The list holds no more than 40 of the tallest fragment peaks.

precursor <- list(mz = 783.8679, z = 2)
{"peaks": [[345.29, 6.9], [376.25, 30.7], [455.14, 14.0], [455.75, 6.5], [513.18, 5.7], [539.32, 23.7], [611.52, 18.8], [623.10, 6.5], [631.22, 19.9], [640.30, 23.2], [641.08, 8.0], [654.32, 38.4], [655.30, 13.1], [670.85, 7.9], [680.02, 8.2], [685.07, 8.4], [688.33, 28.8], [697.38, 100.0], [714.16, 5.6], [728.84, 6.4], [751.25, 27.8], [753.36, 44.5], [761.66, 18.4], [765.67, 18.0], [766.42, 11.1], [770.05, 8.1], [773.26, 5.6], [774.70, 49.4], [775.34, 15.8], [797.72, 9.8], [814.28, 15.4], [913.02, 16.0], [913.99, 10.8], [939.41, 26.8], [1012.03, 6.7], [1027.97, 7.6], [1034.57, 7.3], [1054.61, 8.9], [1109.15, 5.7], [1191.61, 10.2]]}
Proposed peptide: (ac)-MNGPADGEVDYK(tmt) (99%)
Calculated monoisotopic mass: 1565.7235 Da
Share of listed intensity explained: 59%
Source protein: INO80 complex subunit E (INO80E, Q8NBZ0)
Residues the ladder does not order: P4-A5, G7-E8
What each peak is:
376.25 y1
539.32 y2
654.32 y3
753.36 y4
939.41 y6
1054.61 y7
640.30 y10++
697.38 y11++
345.29 b3
513.18 b5
814.28 b8
688.33 y11-H2O++
774.70 parent-H2O++
655.30 y3 13C

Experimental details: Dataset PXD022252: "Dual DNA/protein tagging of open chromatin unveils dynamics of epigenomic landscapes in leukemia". Sample species: Homo sapiens. Recorded for this sample: material: nuclear lysate; extract: streptavidin enrichment of biotin-tagged chromatin proteins. The protease here was trypsin. Instrument used: LTQ Orbitrap. Fragmentation used: CID. Fragment masses are of low resolution, good to about 0.5 m/z.